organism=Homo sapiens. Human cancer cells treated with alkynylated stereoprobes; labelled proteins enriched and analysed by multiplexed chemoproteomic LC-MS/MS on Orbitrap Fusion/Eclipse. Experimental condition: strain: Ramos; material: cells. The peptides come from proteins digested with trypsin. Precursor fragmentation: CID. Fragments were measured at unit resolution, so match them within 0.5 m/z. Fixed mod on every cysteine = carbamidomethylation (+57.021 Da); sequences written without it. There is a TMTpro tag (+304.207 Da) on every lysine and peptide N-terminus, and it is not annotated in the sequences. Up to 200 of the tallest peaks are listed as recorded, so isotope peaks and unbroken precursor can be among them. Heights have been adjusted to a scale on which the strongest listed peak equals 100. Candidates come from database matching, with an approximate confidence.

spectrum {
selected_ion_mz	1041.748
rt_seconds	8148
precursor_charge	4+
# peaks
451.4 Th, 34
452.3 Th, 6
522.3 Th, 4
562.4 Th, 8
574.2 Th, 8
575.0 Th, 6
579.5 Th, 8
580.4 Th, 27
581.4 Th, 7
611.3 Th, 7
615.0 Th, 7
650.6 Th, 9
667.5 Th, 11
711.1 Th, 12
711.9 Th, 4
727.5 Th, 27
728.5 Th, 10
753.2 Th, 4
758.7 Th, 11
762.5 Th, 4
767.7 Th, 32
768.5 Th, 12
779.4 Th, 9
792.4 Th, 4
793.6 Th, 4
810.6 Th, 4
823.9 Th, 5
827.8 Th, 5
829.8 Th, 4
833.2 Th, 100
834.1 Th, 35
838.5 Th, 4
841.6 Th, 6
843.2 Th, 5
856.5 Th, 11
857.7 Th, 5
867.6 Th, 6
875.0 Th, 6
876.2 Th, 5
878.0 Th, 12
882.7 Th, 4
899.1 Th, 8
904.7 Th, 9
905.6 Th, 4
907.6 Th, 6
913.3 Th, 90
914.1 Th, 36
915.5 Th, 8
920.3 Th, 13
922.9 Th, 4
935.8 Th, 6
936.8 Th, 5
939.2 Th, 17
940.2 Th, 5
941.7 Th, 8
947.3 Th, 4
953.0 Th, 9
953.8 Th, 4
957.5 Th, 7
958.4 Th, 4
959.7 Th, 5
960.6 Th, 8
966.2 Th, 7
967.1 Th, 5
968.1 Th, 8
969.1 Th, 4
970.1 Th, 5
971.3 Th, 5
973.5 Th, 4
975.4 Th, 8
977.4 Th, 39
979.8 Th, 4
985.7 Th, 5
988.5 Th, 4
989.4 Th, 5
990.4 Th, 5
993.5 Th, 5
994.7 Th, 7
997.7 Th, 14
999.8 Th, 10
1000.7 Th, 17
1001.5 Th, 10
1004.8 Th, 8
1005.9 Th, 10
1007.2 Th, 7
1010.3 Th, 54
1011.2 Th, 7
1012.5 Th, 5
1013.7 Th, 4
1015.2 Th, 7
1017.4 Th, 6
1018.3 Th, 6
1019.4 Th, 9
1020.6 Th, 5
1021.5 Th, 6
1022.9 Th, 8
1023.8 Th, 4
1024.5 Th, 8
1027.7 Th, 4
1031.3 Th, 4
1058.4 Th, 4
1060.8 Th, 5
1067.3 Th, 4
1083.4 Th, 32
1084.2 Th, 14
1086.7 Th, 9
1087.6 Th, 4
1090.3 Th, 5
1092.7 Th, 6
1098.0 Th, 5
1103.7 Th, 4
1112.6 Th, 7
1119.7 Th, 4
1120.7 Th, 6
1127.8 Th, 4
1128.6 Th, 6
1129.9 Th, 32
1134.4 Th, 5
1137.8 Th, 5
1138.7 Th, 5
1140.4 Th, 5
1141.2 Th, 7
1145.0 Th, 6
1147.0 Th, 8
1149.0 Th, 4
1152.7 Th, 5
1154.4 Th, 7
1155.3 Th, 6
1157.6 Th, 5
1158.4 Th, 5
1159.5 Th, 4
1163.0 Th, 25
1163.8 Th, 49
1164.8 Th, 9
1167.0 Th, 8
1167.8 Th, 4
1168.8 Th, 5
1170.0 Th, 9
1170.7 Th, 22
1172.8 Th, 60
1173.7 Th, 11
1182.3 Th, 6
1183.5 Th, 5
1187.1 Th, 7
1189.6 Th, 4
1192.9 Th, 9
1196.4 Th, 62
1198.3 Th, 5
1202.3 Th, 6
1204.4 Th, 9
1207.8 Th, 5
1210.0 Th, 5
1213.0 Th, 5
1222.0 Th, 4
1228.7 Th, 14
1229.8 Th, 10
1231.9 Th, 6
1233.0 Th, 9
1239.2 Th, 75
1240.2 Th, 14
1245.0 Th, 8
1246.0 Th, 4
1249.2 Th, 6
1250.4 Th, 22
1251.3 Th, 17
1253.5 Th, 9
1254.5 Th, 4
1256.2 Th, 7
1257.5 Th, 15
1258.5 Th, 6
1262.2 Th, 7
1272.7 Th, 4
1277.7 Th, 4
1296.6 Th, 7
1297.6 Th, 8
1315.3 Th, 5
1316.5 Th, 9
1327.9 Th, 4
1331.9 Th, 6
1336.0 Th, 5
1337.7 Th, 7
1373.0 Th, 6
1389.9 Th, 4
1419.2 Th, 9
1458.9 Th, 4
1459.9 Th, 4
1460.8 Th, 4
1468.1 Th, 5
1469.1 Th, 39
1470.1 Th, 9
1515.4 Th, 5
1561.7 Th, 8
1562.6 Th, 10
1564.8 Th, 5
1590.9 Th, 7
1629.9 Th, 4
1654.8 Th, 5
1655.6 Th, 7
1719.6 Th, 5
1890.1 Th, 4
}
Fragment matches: 833.2 [b11++] | 913.3 [b12++] | 451.4 [y1] | 1083.4 [b15++] | 767.7 [b10++] | 727.5 [y3] | 580.4 [y2] | 1163.0 [b16++] | 1250.4 [y18++] | 1228.7 [y7] | 920.3 [y13++] | 711.1 [b9++] | 667.5 [b8++] | 856.5 [y4] | 1229.8 [y7 isotope] | 728.5 [y3 isotope] | 904.7 [b5] | 1170.0 [y17++] | 562.4 [y2-H2O] | 581.4 [y2 isotope] | 452.3 [y1 isotope] | 857.7 [y4 isotope] | 985.7 [y5] | 905.6 [b5 isotope]
Top candidate: RVETNQDWSLMCPNECPGLDEVWGEEFEK via the M+1 peak
Conf.: fair
Not ruled out: RVETNQDWSLMCPN(+0.98)ECPGLDEVWGEEFEK (speculative)
Deamidation and a 13C precursor both add about 1 Da.
Precursor neutral mass: 4162.963 Da (M+1 peak)